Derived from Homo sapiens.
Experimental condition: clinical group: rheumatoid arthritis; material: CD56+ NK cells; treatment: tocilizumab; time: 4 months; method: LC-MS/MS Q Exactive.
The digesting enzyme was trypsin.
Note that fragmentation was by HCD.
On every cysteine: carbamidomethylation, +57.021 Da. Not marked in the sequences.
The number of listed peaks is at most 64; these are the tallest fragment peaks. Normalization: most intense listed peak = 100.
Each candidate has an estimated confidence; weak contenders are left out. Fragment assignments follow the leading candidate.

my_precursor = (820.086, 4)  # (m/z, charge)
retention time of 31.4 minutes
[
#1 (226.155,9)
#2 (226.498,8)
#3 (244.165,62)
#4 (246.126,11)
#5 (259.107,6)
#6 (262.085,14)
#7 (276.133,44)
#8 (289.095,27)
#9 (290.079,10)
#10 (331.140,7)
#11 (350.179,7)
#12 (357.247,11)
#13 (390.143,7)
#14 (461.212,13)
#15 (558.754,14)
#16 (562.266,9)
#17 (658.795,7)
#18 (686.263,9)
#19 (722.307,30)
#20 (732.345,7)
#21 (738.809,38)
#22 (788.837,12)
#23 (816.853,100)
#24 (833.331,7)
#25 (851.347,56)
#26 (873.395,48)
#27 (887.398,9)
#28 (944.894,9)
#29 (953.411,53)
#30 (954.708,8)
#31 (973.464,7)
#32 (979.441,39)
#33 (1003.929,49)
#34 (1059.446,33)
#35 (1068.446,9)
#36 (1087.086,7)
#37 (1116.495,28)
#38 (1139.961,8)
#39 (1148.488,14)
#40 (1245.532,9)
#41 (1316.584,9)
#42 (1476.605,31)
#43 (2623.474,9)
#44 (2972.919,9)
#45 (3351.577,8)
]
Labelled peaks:
- b2-NH3, 259.107
- int(TC), 262.085
- b2, 276.133
- int(CQ), 289.095
- int(CE), 290.079
- int(CLG), 331.140
- int(QTC), 390.143
- b4, 461.212
- y8^2, 558.754
- b5, 562.266
- y10^2, 658.795
- y11^2, 738.809
- y13^2, 816.853
- b7-H2O, 833.331
- b7, 851.347
- y14^2, 873.395
- y15-NH3^2, 944.894
- y15^2, 953.411
- y7, 979.441
- y16^2, 1003.929
- y17-NH3^2, 1059.446
- y8, 1116.495
- y9, 1245.532
- y10, 1316.584
- y11, 1476.605
ID: FQGQTCEMCQTCLGVCAEHKECVQCR picked at isotope +1 [90%]
Modifications: only the fixed ones; Molecular formula: C128H206N42O45S7; Theoretical neutral mass: 3275.3167 Da; Bonds covered: 13 of 25; Taxon: Homo sapiens; Neutral mass: 3276.315 Da (M+1 peak)